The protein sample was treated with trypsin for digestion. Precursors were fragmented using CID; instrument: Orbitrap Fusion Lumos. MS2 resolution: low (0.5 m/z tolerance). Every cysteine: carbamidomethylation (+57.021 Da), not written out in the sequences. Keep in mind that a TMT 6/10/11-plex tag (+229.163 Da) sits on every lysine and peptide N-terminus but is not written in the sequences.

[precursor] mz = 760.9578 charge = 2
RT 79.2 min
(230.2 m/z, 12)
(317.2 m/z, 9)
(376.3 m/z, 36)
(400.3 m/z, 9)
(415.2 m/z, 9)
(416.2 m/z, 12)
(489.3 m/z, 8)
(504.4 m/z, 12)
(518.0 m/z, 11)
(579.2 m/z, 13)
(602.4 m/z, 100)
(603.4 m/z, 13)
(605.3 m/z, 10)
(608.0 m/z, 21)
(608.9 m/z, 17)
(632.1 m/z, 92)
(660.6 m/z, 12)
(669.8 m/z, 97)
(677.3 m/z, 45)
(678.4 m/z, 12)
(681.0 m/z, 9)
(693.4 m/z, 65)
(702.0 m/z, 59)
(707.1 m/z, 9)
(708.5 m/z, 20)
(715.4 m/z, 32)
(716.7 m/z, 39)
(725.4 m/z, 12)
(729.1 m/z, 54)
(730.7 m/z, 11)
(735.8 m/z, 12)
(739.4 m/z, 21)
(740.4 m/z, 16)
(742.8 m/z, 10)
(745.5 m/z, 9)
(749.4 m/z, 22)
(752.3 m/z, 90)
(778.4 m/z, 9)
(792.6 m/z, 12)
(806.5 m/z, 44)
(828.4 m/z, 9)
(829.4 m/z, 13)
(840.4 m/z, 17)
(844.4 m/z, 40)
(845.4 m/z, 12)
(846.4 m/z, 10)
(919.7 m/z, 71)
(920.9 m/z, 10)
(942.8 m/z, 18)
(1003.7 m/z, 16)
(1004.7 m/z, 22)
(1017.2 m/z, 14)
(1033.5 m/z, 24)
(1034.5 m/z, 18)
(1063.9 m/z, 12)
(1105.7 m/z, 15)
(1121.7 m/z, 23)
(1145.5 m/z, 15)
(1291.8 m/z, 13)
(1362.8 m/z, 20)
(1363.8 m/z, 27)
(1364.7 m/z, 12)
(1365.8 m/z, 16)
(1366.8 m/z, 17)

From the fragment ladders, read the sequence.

The precursor m/z of 760.9578 at charge 2+ translates to a neutral mass of 1519.901 Da.

y ions read from the C-terminal end; the starting point is water plus a proton (19.018):
y1 376.3: +357.3 = K(+229.16)
y3 602.4: +226.1 = a gap that may be E + P, or L/I + L/I (this step gives no order)
y4 715.4: +113.0 = L/I
y5 828.4: +113.0 = L/I
y7 1105.7: +277.3 = a gap that may be N + Y (this step gives no order)
Step from the last y ion to MH+: 415.2 = a gap that may be W, or A + D, or E + G, or S + V, after taking off the terminal +229.16 (this step gives no order)

b ladder, read from the N-terminal end, beginning with a proton (1.007):
b1 317.2: +316.2 = S with the terminal +229.16
b2 416.2: +99.0 = V
b3 579.2: +163.0 = Y
b4 693.4: +114.2 = N
b5 806.5: +113.1 = L/I
b6 919.7: +113.2 = L/I
MH+ less water exceeds the last b ion by 583.2, corresponding to a stretch that the mass alone does not identify

From these steps alone: SVYNLL<gap 226.1>K. Mass does not tell L from I, so L stands for either.

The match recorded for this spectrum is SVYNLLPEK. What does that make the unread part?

PE accounts for the 226.1 gap (calc. 226.095).
Peptide mass: 1519.902 Da (calculated).

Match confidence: very strong
Ion assignments:
| m/z | ion |
|---|---|
| 376.3 | y1 |
| 602.4 | y3 |
| 715.4 | y4 |
| 828.4 | y5 |
| 1105.7 | y7 |
| 317.2 | b1 |
| 416.2 | b2 |
| 579.2 | b3 |
| 693.4 | b4 |
| 806.5 | b5 |
| 919.7 | b6 |
| 778.4 | a5 |
| 752.3 | precursor-H2O(2+) |
| 603.4 | y3 M+1 |